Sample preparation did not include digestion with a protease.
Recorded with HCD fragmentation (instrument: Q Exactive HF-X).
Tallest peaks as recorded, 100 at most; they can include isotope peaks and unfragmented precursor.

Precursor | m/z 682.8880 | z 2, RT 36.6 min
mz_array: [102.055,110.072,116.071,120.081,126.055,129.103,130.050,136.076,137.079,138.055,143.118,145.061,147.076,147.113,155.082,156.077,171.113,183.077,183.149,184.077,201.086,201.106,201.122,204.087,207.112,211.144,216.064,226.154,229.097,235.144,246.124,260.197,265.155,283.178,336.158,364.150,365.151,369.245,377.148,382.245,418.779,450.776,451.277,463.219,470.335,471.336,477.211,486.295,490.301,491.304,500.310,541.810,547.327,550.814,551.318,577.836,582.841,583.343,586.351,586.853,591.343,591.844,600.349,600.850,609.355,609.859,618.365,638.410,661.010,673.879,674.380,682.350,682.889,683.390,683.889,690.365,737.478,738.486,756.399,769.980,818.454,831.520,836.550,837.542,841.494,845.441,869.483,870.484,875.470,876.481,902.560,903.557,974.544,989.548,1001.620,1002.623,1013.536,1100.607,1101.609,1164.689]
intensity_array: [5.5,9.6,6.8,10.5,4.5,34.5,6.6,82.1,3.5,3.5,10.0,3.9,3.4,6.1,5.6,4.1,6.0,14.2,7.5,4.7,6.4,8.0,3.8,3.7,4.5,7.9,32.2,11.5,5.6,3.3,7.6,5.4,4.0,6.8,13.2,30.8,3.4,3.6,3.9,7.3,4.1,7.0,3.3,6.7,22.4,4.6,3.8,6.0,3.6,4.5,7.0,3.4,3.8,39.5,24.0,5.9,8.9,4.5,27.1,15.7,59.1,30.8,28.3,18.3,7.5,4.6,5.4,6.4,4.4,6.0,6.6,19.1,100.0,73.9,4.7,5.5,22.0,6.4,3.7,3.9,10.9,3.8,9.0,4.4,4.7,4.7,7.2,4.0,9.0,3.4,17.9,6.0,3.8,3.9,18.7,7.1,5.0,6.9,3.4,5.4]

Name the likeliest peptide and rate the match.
{"(ac)-SAYVARKGPKVF": "firm"}

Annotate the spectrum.
265.155 = y2 | 490.301 = y4 | 547.327 = y5 | 831.520 = y7 | 902.560 = y8 | 1001.620 = y9 | 1164.689 = y10 | 582.841 = y10(2+) | 618.365 = y11(2+) | 130.050 = b1 | 201.086 = b2 | 364.150 = b3 | 463.219 = b4 | 690.365 = b6 | 818.454 = b7 | 875.470 = b8 | 1100.607 = b10 | 550.814 = b10(2+) | 600.349 = b11(2+) | 183.077 = b2-H2O | 541.810 = b10-H2O(2+) | 591.343 = b11-H2O(2+) | 102.055 = a1 | 336.158 = a3 | 673.879 = parent-H2O(2+) | 674.380 = parent-NH3(2+) | 682.889 = parent(2+) | 143.118 = int. VA-CO | 155.082 = int. GP | 171.113 = int. VA | 226.154 = int. PK | 283.178 = int. KGP | 382.245 = int. GPKV | 120.081 = imm(F) | 136.076 = imm(Y) | 137.079 = imm(Y) iso1 | 365.151 = b3 iso1 | 551.318 = b10(2+) iso1 | 583.343 = y10(2+) iso1 | 591.844 = b11-H2O(2+) iso1 | 600.850 = b11(2+) iso1 | 683.390 = parent(2+) iso1 | 683.889 = parent(2+) iso2 | 876.481 = b8 iso1 | 903.557 = y8 iso1 | 1002.623 = y9 iso1 | 1101.609 = b10 iso1

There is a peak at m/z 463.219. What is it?
mz=463.219; ion=b4; description=the first 4 residues (SAYV), charge 1+

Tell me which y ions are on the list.
y2, y4, y5, y7, y8, y9, y10 and y11.

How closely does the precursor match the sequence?
By calculation the m/z is 682.8879, which means an error of +0.2 ppm.

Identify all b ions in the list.
b1, b2, b3, b4, b6, b7, b8, b10 and b11.